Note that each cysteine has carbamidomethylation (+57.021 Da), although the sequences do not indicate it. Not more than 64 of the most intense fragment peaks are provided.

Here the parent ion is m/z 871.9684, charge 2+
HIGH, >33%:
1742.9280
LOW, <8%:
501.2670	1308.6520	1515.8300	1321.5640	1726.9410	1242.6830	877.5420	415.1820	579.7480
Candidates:
1. KVSQENTVVKEPQEK (60%)
Peaks accounted for:
y4	501.2670
b11	1242.6830
prec	1742.9280

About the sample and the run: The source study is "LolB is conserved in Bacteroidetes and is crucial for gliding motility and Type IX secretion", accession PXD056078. Sample organism: Flavobacterium johnsoniae. Proteolysis: trypsin. Spectra were acquired on timsTOF Pro.